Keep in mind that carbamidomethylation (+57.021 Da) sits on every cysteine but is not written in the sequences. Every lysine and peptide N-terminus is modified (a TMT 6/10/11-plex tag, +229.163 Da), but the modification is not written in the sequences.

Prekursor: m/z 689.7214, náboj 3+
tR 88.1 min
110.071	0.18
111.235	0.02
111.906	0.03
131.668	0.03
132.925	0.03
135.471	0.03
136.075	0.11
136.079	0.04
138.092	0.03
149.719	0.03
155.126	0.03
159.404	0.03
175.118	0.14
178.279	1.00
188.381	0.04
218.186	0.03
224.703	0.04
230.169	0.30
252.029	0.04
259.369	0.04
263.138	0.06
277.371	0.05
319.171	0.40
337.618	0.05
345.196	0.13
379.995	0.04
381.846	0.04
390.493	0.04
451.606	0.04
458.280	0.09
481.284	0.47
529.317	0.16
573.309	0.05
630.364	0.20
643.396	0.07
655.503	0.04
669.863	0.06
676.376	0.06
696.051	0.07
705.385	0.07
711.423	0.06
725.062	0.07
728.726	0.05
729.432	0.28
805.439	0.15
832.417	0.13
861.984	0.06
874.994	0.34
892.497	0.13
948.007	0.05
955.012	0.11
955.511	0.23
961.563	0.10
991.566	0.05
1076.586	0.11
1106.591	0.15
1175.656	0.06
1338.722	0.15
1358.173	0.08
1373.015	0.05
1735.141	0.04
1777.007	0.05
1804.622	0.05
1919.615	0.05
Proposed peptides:
1. DLATVYVDAVKDSGR | 99%
Formula: C85[13C]8H153N21[15N]2O29 | Mass error: +0.5 ppm | Matched intensity: 55% | Backbone bonds with an ion: 10 of 14 | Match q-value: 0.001 | Measured neutral mass: 2066.142 Da | Order not shown by the fragments: A9-D12, S13-G14
Peak assignments:
110.071	0.18 "unknown"
111.235	0.02 "unknown"
111.906	0.03 "unknown"
131.668	0.03 "unknown"
132.925	0.03 "unknown"
135.471	0.03 "unknown"
136.075	0.11 "Y immonium"
136.079	0.04 "unknown"
138.092	0.03 "unknown"
149.719	0.03 "unknown"
155.126	0.03 "unknown"
159.404	0.03 "unknown"
175.118	0.14 "y1"
178.279	1.00 "unknown"
188.381	0.04 "unknown"
218.186	0.03 "unknown"
224.703	0.04 "unknown"
230.169	0.30 "tag ion"
252.029	0.04 "unknown"
259.369	0.04 "unknown"
263.138	0.06 "int. VY"
277.371	0.05 "unknown"
319.171	0.40 "y3"
337.618	0.05 "unknown"
345.196	0.13 "b1"
379.995	0.04 "unknown"
381.846	0.04 "unknown"
390.493	0.04 "unknown"
451.606	0.04 "unknown"
458.280	0.09 "b2"
481.284	0.47 "y7 2+"
529.317	0.16 "b3"
573.309	0.05 "unknown"
630.364	0.20 "b4"
643.396	0.07 "int. DAVK"
655.503	0.04 "unknown"
669.863	0.06 "y10 2+"
676.376	0.06 "unknown"
696.051	0.07 "unknown"
705.385	0.07 "unknown"
711.423	0.06 "b5-H2O"
725.062	0.07 "unknown"
728.726	0.05 "unknown"
729.432	0.28 "b5"
805.439	0.15 "y13 2+"
832.417	0.13 "unknown"
861.984	0.06 "y14 2+"
874.994	0.34 "b12 2+"
892.497	0.13 "b6"
948.007	0.05 "unknown"
955.012	0.11 "unknown"
955.511	0.23 "unknown"
961.563	0.10 "y7"
991.566	0.05 "b7"
1076.586	0.11 "y8"
1106.591	0.15 "b8"
1175.656	0.06 "y9"
1338.722	0.15 "y10"
1358.173	0.08 "unknown"
1373.015	0.05 "unknown"
1735.141	0.04 "unknown"
1777.007	0.05 "unknown"
1804.622	0.05 "unknown"
1919.615	0.05 "unknown"

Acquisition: The study's record names Canis lupus familiaris and Angiostrongylus vasorum. Recorded for this sample: material: serum; health: healthy; tmt channels: Angiostrongylus vasorum ESP-treated and PBS control, 5 dogs each; extract: post-polymer N-terminal peptides (TAILS). Protease for the digest: trypsin. Instrument = Orbitrap Fusion Lumos; fragmentation = HCD.